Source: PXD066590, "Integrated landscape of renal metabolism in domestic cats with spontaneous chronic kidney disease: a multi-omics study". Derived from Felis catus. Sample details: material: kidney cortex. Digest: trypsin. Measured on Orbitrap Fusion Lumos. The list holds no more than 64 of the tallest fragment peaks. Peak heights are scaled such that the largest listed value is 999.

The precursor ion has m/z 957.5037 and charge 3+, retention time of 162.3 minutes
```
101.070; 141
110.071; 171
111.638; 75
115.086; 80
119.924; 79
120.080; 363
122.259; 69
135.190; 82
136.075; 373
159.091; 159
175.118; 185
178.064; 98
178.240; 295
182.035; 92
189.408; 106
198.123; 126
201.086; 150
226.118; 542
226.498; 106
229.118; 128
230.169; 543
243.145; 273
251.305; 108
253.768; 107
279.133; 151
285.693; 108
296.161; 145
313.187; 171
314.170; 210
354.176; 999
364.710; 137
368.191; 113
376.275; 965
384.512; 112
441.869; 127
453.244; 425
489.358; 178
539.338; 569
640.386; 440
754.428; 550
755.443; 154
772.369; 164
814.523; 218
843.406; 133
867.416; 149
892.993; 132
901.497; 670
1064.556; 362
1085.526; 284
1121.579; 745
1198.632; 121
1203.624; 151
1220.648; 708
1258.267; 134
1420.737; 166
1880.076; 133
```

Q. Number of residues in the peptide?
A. It has 23 residues.

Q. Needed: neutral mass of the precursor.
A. Taking the proton mass 1.00728 off the m/z and then multiplying by 3 gives 2869.489 Da.

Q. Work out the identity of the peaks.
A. 101.07: Q immonium, 120.08: F immonium, 136.08: Y immonium, 198.12: int(PQ-CO), 201.09: b2, 226.12: int(PQ), 230.17: tag ion, 296.16: b3-H2O, 313.19: int(LAQ), 314.17: b3, 354.18: int(PQQ), 376.28: y1, 453.24: int(PQQV), 539.34: y2, 640.39: y3, 754.43: y4, 772.37: b7, 901.50: y5, 1064.56: y6, 1085.53: b10, 1121.58: y7, 1203.62: y8-NH3, 1220.65: y8

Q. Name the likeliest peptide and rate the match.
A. EALAQC[+57.0215]VLAEIPQQVVGYFNTYK[+229.1629]
Estimated probability: 0.99

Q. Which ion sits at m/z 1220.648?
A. m/z 1220.648 is due to y8, that is, the last 8 residues (VGYFNTYK), charge 1+.

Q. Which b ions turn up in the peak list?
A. b2, b3, b7 and b10.